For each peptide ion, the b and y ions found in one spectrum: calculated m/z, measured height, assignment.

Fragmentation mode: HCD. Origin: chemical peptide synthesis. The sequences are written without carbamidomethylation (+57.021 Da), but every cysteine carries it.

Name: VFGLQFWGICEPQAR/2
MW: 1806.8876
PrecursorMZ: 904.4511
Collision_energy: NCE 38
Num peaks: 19
175.119 22 y1
246.156 8 y2
247.144 39 b2
304.166 75 b3
374.215 4 y3
417.250 6 b4
437.216 5 y7(2+)
471.267 95 y4
545.308 3 b5
600.310 12 y5
632.301 2 y10(2+)
760.341 41 y6
873.425 17 y7
930.446 100 y8
1116.526 67 y9
1263.594 53 y10
1391.652 17 y11
1561.758 6 y13
1562.746 4 b13

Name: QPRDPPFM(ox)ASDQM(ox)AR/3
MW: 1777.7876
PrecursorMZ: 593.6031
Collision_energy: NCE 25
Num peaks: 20
175.119 2 y1
346.180 1 b6(2+)
362.158 4 y6(2+)
397.677 2 y7(2+)
419.714 1 b7(2+)
471.194 10 y8(2+)
493.232 6 b8(2+)
497.247 4 b4
521.250 8 y4
528.750 4 b9(2+)
594.299 100 b5
636.277 12 y5
641.781 13 y11(2+)
691.352 4 b6
723.309 23 y6
794.346 33 y7
825.872 2 y14(2+)
838.421 6 b7
941.382 8 y8
1088.450 2 y9

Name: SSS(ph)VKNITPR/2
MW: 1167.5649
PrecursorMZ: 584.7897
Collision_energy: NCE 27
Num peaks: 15
175.071 9 b2
175.119 11 y1
272.172 31 y2
342.070 12 b3
364.724 18 y6(2+)
373.219 45 y3
414.259 77 y7(2+)
486.303 22 y4
497.758 40 y8(2+)
541.274 6 y9(2+)
600.346 100 y5
728.441 78 y6
796.360 10 b7
827.510 91 y7
897.408 7 b8

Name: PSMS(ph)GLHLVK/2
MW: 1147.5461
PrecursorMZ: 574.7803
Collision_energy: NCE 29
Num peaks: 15
147.113 100 y1
185.092 63 b2
246.181 55 y2
359.265 33 y3
395.651 49 b7(2+)
452.193 68 b8(2+)
496.324 27 y4
501.728 12 b9(2+)
666.430 31 y6
790.295 36 b7
833.428 39 y7
903.379 30 b8
964.469 25 y8
1002.448 32 b9
1051.501 50 y9

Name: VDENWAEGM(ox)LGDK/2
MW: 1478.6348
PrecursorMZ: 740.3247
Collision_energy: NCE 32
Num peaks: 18
147.113 12 y1
215.103 56 b2
262.140 9 y2
319.161 33 y3
344.145 16 b3
432.245 27 y4
458.188 18 b4
511.734 3 y9(2+)
579.281 6 y5
636.302 56 y6
644.267 10 b5
715.305 3 b6
765.345 54 y7
836.382 100 y8
1022.461 34 y9
1136.504 14 y10
1265.547 6 y11
1380.574 5 y12